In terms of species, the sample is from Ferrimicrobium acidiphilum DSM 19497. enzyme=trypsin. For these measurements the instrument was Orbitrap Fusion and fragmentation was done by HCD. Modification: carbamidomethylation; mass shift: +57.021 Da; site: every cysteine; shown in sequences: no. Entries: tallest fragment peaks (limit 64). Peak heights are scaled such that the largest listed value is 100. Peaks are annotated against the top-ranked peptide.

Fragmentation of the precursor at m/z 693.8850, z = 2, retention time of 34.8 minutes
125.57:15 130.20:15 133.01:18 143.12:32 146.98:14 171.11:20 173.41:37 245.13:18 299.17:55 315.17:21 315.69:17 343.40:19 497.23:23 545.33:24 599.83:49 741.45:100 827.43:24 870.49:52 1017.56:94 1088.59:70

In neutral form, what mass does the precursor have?
1385.755 Da, the result of (m/z minus 1.00728) times 2.

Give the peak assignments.
y5 at 545.33; y7 at 741.45; y8 at 870.49; y9 at 1017.56; y10 at 1088.59; b2 at 171.11; b3 at 299.17; y3-H2O at 315.17; y11-H2O++ at 599.83; a2 at 143.12

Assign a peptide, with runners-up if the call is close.
GIQAFEPVLVEGK [confident, 99%]

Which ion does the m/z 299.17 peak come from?
What appears at m/z 299.17 is b3, namely the first 3 residues (GIQ), charge 1+.

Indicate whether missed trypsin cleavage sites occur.
There are none.

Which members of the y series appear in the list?
y5, y7, y8, y9 and y10.